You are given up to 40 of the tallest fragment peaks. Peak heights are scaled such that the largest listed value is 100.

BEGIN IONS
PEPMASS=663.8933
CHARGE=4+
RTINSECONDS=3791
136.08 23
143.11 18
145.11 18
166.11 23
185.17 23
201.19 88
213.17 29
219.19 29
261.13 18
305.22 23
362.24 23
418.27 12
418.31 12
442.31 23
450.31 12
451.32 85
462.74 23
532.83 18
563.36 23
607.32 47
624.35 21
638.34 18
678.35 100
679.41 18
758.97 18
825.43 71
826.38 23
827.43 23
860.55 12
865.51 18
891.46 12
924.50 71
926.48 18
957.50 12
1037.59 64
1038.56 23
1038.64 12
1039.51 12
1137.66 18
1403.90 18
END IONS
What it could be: {"[iTRAQ8plex]-GMGGAFVLVLYDEIK[iTRAQ8plex]K[iTRAQ8plex]": 0.50, "[iTRAQ8plex]-GMGGAFVLVLYDELK[iTRAQ8plex]K[iTRAQ8plex]": 0.50}
These differ only by I and L, which have the same mass.
Neutral mass: 2651.544 Da
Annotation, assuming the first: 136.08 is imm. Y | 362.24 is b1 | 442.31 is y2++ | 451.32 is y1 | 607.32 is b4 | 678.35 is b5 | 758.97 is y7++ | 825.43 is b6 | 924.50 is b7 | 1037.59 is b8 | 1137.66 is y15-NH3++

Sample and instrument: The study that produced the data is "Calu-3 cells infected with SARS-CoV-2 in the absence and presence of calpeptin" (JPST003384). Species of origin: Homo sapiens. Recorded for this sample: strain: Calu-3; material: cells. Proteins were cut into peptides with trypsin. Instrument = TripleTOF 5600.